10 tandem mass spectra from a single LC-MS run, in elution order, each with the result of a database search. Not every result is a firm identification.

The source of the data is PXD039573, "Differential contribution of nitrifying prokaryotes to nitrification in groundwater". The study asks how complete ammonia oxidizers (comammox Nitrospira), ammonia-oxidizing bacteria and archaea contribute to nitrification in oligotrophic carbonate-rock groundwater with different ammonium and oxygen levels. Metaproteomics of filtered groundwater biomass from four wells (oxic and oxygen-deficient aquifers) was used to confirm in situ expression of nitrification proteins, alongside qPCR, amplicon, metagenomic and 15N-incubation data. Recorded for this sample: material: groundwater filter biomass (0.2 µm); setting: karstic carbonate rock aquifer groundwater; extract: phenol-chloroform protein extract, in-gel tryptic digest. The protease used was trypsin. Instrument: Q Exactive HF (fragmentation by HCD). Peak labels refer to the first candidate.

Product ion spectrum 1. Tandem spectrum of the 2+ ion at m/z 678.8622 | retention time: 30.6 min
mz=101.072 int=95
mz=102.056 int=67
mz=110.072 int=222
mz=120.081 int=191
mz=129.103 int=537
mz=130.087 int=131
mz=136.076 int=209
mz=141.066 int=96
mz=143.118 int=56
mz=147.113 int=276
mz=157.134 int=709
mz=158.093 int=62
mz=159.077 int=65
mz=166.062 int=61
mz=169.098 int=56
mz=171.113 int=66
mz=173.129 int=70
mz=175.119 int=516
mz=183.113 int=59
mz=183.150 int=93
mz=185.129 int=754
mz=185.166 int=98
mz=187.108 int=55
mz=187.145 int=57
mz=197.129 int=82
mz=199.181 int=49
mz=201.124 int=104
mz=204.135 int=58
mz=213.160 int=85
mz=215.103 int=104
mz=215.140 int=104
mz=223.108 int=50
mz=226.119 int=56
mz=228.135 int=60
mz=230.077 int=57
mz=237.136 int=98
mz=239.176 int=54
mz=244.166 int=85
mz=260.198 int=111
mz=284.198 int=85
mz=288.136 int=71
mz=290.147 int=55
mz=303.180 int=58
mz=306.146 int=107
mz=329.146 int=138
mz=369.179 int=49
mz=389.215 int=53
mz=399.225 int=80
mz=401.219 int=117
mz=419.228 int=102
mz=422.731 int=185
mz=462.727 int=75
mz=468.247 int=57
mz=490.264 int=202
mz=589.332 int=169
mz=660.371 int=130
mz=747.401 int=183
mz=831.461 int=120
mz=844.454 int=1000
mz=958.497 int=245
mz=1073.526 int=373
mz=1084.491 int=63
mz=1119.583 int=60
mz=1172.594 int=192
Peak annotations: none made
Potential peptides: unknown

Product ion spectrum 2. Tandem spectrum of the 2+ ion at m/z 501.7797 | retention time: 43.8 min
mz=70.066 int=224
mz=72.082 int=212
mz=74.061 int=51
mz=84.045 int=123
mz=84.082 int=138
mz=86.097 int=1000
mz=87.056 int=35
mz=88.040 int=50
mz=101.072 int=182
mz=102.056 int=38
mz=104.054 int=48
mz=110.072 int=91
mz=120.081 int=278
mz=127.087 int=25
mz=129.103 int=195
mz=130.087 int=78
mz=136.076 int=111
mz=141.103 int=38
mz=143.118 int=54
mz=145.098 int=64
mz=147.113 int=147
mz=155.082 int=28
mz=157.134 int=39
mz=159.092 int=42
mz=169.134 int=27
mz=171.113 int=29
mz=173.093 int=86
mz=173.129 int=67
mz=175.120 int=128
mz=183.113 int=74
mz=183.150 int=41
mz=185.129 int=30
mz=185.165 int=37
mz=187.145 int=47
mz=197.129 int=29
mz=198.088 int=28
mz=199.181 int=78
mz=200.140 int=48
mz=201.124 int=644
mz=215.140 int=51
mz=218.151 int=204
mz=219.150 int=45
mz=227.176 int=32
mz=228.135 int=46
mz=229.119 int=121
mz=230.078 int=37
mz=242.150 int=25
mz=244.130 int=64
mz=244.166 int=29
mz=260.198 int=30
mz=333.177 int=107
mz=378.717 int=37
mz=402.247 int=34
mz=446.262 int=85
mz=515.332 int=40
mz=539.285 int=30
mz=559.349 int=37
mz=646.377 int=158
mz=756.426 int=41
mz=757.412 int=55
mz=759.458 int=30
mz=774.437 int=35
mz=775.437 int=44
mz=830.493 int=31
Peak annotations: y1 +K = 147.113; y2 +A = 218.151; y3 +D = 333.177; y4 +L = 446.262; y5 +I = 559.349; y6 +S = 646.377; y7 +Q = 774.437; b2 +DI = 229.119; y1-18 = 129.103; y1-17 = 130.087; y2-18 = 200.140; y7-18 = 756.426; y7-17 = 757.412; y7-18^2 = 378.717; b5-18 = 539.285; a1 = 88.040; a2 = 201.124; internal IL-28 = 199.181; internal IL = 227.176; internal IQ = 242.150; imm. Q-17 = 84.045; imm. K-17 = 84.082; imm. L/I = 86.097; imm. Q = 101.072
Potential peptides:
1) DIQSILDAK | fair, 75%
2) another sequence or form | speculative, 25%

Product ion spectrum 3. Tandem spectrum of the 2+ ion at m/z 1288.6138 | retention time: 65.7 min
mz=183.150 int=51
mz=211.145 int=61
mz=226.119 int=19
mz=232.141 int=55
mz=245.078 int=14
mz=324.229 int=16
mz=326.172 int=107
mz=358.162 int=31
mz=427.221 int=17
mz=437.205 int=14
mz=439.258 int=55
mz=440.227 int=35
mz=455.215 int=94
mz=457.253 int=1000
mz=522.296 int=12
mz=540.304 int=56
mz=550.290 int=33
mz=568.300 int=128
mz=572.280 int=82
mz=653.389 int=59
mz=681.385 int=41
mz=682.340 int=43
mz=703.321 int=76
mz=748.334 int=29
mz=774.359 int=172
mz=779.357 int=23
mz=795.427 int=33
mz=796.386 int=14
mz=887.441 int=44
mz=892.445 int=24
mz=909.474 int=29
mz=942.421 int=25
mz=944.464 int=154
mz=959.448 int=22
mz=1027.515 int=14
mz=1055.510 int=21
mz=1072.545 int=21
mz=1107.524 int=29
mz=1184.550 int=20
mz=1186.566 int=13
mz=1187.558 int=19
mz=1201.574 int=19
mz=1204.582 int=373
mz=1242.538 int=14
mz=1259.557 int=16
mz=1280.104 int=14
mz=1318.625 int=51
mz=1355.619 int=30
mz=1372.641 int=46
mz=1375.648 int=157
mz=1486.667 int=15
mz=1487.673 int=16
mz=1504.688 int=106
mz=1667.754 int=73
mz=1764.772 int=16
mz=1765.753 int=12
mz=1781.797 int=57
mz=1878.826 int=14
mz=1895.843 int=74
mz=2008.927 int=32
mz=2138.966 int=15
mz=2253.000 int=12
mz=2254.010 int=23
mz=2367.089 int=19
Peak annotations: none made
Potential peptides: not identified

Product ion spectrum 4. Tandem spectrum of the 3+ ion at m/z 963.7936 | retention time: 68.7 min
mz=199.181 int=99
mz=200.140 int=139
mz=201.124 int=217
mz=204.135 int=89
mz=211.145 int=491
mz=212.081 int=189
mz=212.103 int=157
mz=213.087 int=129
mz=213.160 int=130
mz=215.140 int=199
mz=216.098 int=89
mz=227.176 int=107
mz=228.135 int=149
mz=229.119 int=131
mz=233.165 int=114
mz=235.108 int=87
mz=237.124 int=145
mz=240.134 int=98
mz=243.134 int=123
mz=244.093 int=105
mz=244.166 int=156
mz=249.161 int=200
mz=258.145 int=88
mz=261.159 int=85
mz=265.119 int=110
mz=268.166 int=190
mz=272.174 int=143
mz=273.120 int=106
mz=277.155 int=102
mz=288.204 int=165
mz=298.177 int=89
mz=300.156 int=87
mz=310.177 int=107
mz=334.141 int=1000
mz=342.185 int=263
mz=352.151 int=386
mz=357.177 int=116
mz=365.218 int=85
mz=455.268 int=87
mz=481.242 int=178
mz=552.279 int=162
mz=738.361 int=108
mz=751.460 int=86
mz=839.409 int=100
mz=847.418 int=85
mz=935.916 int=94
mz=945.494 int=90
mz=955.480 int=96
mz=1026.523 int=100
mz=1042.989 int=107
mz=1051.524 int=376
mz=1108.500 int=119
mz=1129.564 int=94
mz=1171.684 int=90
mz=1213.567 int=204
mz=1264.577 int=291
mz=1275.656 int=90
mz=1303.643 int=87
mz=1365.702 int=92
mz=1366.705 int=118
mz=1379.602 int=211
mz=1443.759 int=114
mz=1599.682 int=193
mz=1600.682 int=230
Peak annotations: y2 +YK = 310.177; y4 +GN = 481.242; y5 +A = 552.279; y6 +W = 738.361; y7 +T = 839.409; y12 = 1264.577; y13 +N[Deamidated] = 1379.602; y15 +GY = 1599.682; b3 +STY = 352.151; b3-18 = 334.141; internal TGN = 273.120; internal PLM = 342.185; internal LPLM = 455.268; y15 13C = 1600.682
Potential peptides:
1) STYLPLMLTGNVGYN[Deamidated]GSGSHTWAGNYK | good, 90%
PTMs: deamidation on N15

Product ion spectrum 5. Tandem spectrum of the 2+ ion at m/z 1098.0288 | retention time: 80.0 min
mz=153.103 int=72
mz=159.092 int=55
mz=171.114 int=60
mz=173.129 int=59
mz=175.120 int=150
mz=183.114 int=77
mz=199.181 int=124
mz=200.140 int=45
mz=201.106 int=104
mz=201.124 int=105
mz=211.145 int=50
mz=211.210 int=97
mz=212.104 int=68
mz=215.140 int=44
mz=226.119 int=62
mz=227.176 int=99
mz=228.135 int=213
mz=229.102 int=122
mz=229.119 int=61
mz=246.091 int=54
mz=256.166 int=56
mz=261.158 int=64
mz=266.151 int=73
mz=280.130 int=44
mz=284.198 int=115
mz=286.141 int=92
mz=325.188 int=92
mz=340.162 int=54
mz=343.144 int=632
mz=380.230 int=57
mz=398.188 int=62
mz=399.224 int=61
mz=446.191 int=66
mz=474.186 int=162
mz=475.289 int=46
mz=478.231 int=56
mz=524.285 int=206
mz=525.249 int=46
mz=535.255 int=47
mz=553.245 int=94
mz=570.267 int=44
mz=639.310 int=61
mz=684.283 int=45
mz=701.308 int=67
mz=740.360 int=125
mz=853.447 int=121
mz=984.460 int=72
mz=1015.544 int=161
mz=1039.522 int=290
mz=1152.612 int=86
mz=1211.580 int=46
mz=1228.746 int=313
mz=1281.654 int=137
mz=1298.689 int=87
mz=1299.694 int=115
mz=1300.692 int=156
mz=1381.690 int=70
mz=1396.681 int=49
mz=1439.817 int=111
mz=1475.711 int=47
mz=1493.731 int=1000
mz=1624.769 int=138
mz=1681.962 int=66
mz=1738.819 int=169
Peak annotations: y1 +R = 175.120; y4 +TTF = 524.285; y5 +D = 639.310; y6 +T = 740.360; y7 +I = 853.447; y8 +W = 1039.522; y9 +I = 1152.612; y10 +E = 1281.654; y11 +D = 1396.681; y12 +P = 1493.731; y13 +M = 1624.769; y14 +N = 1738.819; b2 +LN = 228.135; b3 +P = 325.188; b5 +MN = 570.267; b6 +M = 701.308; y12-18 = 1475.711; b5-17 = 553.245; b6-17 = 684.283; a2 = 200.140; internal PM-28 = 201.106; internal NP = 212.104; internal IT = 215.140; internal PM = 229.102; internal MN = 246.091; internal NPM = 343.144; internal PMNM = 474.186; imm. W = 159.092
Potential peptides:
1) LNPMNMPDEIWITDTTFR with an M+1 precursor | firm, 99%
PTMs: none

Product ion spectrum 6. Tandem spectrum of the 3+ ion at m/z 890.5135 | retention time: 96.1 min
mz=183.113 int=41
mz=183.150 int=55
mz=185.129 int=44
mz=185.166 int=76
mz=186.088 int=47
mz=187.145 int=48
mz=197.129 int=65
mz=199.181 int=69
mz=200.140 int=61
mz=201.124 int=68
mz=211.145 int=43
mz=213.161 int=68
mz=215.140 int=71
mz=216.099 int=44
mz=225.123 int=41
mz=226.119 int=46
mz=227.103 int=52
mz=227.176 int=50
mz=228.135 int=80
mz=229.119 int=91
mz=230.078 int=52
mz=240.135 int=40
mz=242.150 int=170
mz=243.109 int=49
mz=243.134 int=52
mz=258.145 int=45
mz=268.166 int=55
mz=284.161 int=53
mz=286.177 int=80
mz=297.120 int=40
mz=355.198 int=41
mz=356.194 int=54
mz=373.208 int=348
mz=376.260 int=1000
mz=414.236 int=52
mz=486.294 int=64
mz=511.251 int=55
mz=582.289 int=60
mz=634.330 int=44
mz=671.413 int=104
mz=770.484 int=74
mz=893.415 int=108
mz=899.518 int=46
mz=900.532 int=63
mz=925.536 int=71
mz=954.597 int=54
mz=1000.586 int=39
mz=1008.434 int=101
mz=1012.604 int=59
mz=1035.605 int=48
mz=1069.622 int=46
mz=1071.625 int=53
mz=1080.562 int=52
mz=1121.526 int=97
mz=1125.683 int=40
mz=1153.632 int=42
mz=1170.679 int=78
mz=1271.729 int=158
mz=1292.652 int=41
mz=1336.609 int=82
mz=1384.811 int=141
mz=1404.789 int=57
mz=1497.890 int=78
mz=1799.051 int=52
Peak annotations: y3 +PEK = 373.208; y4 +I = 486.294; y6 +GK = 671.413; y7 +V = 770.484; y9 +AI = 954.597; y10 +D = 1069.622; y11 +T = 1170.679; y12 +T = 1271.729; y13 +L = 1384.811; y14 +L = 1497.890; y17 +STL = 1799.051; y20^2 +ASI = 1035.605; b3 +TAL = 286.177; b4 +Q = 414.236; y2-18 = 258.145; y3-18 = 355.198; b3-18 = 268.166; b5-17 = 511.251; b6-17 = 582.289; b12-18 = 1153.632; internal LQN = 356.194
Potential peptides:
1) TALQNAASISTLLLTTDAIVGKIPEK with an M+1 precursor | firm, 98%
PTMs: none

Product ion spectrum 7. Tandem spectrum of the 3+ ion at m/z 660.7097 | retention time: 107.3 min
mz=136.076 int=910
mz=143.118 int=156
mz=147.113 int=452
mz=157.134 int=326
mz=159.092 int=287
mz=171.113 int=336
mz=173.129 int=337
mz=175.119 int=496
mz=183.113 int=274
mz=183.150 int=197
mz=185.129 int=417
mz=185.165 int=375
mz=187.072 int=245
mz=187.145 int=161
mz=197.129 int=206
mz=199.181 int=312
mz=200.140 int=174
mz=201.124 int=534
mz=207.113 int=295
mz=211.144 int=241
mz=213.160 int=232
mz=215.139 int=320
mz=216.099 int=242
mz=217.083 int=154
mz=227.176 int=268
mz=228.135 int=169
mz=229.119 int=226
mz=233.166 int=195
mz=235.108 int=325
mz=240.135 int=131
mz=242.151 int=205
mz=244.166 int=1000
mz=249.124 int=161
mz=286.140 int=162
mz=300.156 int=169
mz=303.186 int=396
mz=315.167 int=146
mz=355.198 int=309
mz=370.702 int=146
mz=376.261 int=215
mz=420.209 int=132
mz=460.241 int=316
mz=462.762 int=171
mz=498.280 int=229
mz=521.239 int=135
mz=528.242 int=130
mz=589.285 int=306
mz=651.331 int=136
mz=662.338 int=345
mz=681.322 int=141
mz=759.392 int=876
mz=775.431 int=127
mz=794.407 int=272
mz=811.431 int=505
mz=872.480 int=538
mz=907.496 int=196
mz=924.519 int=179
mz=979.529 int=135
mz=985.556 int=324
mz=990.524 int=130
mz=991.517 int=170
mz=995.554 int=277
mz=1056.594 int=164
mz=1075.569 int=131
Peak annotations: none made
Potential peptides: unidentified

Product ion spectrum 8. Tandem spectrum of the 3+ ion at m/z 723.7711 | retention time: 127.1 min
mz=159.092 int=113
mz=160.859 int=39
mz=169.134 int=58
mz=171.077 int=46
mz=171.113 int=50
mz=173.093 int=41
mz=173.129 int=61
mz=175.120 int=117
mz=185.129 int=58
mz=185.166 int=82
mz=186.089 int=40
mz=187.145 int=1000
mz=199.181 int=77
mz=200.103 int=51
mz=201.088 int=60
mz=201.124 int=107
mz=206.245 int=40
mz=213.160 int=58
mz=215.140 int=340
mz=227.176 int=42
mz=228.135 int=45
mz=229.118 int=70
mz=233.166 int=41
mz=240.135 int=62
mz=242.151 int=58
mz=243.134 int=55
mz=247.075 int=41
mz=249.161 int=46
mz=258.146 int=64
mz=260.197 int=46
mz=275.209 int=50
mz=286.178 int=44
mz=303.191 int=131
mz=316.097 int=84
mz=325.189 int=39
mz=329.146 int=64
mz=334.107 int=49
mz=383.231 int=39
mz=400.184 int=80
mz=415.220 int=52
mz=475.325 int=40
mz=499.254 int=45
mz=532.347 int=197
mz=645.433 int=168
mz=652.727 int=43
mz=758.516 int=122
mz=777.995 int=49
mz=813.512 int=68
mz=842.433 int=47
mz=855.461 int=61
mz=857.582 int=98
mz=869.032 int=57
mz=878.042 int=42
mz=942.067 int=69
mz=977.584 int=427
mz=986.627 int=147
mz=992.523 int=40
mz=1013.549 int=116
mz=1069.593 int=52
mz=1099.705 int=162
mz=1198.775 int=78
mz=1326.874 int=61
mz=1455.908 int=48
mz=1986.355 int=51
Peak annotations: y2 +KK = 275.209; y4 +SL = 475.325; y5 +G = 532.347; y6 +I = 645.433; y7 +I = 758.516; y8 +V = 857.582; y9 +E = 986.627; y10 +I = 1099.705; y11 +V = 1198.775; y12 +K = 1326.874; y13 +E = 1455.908; y14^2 +V = 777.995; y15^2 +A = 813.512; y17^2 +EQ = 942.067; y18^2 +A = 977.584; b2 +TI = 215.140; b3 +A = 286.178; b4 +E = 415.220; b8 = 842.433; b10 +KV = 1069.593; y16-17^2 = 869.032; a2 = 187.145; internal AV = 171.113; internal AE-28 = 173.093; internal SL-28 = 173.129; internal IA = 185.129; internal VI-28 = 185.166; internal II-28 = 199.181; internal QA = 200.103; internal AE = 201.088; internal SL = 201.124; internal VI = 213.160; internal II = 227.176; internal VE = 229.118; internal EK-18 = 240.135; internal IE = 243.134; internal EK = 258.146; internal AEQ = 329.146; internal AEQA = 400.184
Potential peptides:
1) TIAEQAVEKVIEVIIGSLKK with an M+1 precursor | firm, 99%
PTMs: none

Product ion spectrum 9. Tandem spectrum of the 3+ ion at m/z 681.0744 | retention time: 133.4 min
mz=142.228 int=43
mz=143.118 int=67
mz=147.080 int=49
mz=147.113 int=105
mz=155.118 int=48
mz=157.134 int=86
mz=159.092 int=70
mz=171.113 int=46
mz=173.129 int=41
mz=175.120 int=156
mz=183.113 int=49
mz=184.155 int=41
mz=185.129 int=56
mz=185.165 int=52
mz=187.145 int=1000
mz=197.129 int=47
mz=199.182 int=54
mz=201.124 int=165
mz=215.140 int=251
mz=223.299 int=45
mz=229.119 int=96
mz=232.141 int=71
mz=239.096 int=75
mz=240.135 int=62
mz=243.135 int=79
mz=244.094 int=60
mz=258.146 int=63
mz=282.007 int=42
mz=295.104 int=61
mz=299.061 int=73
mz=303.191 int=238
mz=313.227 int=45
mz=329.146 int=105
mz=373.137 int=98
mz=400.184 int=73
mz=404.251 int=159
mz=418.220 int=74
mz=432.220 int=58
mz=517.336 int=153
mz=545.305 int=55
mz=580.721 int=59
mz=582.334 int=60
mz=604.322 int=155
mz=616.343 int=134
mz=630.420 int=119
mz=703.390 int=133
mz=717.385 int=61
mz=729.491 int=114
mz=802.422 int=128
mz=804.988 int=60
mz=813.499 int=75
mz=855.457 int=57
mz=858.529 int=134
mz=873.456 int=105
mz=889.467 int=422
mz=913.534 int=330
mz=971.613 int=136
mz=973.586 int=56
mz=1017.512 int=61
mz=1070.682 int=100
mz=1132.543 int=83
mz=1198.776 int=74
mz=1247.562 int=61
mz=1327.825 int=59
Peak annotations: y1 +K = 147.113; y4 +GSL = 404.251; y5 +I = 517.336; y6 +I = 630.420; y7 +V = 729.491; y8 +E = 858.529; y9 +I = 971.613; y10 +V = 1070.682; y11 +K = 1198.776; y12 +E = 1327.825; y15^2 +QAV = 813.499; y17^2 +AE = 913.534; b2 +TI = 215.140; y15-17^2 = 804.988; b2-18 = 197.129; a2 = 187.145; internal AV-28 = 143.118; internal IA-28 = 157.134; internal AV = 171.113; internal SL-28 = 173.129; internal SL-18 = 183.113; internal IA = 185.129; internal SL = 201.124; internal VE = 229.119; internal EK-18 = 240.135; internal IE = 243.135; internal EK = 258.146; internal AEQ = 329.146; internal AEQA = 400.184
Potential peptides:
1) TIAEQAVEKVIEVIIGSLK with an M+1 precursor | firm, 99%
PTMs: none

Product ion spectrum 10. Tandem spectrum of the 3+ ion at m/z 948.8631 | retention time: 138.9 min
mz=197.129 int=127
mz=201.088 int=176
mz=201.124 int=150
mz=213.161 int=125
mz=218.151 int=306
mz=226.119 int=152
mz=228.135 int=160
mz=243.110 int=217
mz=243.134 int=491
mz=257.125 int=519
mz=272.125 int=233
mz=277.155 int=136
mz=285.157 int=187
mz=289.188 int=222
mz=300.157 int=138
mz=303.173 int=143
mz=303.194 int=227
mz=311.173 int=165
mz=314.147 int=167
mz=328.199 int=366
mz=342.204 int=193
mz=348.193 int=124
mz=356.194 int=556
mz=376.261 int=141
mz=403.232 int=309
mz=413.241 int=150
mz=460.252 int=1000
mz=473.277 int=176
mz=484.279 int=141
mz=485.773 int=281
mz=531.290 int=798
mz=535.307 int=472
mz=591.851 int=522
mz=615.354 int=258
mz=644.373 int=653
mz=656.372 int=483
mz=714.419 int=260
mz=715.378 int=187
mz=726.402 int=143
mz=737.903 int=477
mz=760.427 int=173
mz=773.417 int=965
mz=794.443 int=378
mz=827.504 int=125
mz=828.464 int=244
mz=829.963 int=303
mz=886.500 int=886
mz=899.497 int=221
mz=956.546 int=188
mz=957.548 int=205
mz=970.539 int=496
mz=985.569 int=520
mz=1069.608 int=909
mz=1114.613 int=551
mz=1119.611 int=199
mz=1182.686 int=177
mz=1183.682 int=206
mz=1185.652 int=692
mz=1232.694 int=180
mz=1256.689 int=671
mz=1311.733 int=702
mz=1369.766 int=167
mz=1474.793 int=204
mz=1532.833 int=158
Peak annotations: y7 = 828.464; y8 +A = 899.497; y9^2 +A = 485.773; y10 +V = 1069.608; y10^2 = 535.307; y11 +L = 1182.686; y11^2 = 591.851; b2 +QE[Methyl] = 272.125; y16-17^2 = 829.963; y11 13C = 1183.682
Potential peptides:
1) QE[Methyl]GILAGISSGAATHAALLVAARPENKGK | speculative, 35%
2) another sequence or form | fair, 65%